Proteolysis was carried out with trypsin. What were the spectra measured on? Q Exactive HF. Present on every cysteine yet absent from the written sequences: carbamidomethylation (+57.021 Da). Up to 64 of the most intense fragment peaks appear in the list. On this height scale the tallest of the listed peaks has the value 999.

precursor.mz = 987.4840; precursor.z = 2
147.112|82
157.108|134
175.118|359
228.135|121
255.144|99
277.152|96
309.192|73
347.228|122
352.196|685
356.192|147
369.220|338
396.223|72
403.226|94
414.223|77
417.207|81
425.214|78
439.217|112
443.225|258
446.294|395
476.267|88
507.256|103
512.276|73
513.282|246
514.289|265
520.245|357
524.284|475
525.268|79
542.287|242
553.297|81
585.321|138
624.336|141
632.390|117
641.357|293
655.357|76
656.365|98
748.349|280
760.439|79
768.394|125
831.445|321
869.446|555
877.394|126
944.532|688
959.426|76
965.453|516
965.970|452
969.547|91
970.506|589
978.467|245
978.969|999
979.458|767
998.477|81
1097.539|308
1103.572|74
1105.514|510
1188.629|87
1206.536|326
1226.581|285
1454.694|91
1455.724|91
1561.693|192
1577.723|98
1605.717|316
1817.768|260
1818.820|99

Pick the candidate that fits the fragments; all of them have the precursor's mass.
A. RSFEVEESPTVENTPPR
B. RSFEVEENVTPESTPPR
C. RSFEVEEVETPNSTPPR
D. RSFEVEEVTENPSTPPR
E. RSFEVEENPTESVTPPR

RSFEVEEVETPNSTPPR, candidate C. Series b and y, matched ions: 9 for A, 9 for B, 13 for C, 11 for D and 10 for E.

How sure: high
Peak assignments:
* 157.108 = y1-H2O
* 175.118 = y1
* 255.144 = y2-NH3
* 352.196 = y3-NH3
* 369.220 = y3
* 520.245 = b4
* 748.349 = b6
* 768.394 = y7
* 869.446 = y8
* 877.394 = b7
* 959.426 = b8-NH3
* 978.467 = precursor-H2O++
* 978.969 = precursor-NH3++
* 998.477 = y9
* 1097.539 = y10
* 1105.514 = b9
* 1206.536 = b10
* 1226.581 = y11
* 1454.694 = y13
* 1577.723 = a14
* 1605.717 = b14